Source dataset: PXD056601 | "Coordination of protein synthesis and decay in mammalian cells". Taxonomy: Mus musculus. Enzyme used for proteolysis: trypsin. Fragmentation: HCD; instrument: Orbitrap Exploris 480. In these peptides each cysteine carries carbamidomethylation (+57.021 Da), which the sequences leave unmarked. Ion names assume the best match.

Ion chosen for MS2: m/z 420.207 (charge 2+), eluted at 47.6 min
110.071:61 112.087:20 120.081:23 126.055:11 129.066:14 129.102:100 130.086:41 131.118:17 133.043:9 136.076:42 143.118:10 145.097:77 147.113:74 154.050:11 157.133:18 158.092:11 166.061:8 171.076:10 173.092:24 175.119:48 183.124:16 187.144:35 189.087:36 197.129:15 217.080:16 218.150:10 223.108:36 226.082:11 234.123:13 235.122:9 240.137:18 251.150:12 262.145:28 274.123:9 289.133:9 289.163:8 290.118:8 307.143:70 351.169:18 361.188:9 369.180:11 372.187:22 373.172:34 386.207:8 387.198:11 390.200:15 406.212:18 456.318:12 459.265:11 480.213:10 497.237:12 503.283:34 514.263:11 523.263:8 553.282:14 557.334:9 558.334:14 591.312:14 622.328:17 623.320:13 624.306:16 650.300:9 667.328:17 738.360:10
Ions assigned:
147.113	y1 +K
307.143	y2 +C
406.212	y3 +V
553.282	y4 +F
667.328	y5 +N
738.360	y6 +A
173.092	b2 +TA
129.102	y1-H2O
130.086	y1-NH3
289.133	y2-H2O
290.118	y2-NH3
650.300	y5-NH3
145.097	a2
361.188	NFV internal
120.081	immonium F
133.043	immonium C(cam)
Candidate sequences:
  TANFVCK, very high
PTMs: only the fixed ones
Molecular formula: C36H58N10O11S
Theoretical neutral mass: 838.4007 Da
Source protein: Splicing factor, suppressor of white-apricot homolog (Sfswap, Q3USH5)
Location: 215-221
Measured neutral mass: 838.399 Da
Order taken from the database: none